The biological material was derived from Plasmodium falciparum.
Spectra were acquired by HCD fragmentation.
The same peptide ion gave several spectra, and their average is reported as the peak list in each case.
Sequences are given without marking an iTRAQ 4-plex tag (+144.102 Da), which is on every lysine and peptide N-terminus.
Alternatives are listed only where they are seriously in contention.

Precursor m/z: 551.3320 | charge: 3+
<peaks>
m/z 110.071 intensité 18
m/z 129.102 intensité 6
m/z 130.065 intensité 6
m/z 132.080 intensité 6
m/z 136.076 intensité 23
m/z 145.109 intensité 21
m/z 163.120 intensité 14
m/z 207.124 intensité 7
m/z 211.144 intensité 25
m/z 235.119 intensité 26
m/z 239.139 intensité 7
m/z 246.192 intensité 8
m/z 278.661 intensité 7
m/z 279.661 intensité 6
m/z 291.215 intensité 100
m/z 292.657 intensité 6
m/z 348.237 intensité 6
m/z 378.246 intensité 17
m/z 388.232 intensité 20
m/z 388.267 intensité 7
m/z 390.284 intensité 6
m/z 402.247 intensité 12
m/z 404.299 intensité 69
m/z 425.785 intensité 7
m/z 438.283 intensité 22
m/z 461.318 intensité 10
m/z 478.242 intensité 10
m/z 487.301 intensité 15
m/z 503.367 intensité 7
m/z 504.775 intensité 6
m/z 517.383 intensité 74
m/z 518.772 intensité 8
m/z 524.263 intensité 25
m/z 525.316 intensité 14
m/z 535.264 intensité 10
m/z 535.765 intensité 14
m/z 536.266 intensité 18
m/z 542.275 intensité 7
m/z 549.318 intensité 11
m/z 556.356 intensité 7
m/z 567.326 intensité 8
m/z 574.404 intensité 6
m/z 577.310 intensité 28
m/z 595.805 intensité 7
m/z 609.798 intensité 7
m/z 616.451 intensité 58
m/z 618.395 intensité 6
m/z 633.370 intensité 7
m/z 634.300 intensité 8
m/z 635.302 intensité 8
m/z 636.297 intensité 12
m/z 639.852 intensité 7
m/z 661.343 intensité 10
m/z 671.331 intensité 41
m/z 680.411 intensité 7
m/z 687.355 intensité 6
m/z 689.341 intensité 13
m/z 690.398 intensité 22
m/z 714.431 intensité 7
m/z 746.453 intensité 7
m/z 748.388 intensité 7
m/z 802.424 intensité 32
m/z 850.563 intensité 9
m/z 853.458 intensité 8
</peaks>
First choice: FYSFLPHVLLK, probability 99%
Monoisotopic mass: 1650.9741 Da
Share of listed intensity explained: 56%
Order not fixed by the main ion series: F1-S3, P6-H7
Explained peaks: 110.071: immonium H, 136.076: immonium Y, 145.109: whole tag, 207.124: int(PH-CO), 211.144: int(LP), 235.119: int(PH), 291.215: y1, 404.299: y2, 425.785: y6++, 517.383: y3, 518.772: b7++, 524.263: b3-H2O, 542.275: b3, 616.451: y4, 661.343: a4, 671.331: b4-H2O, 689.341: b4, 802.424: b5, 850.563: y6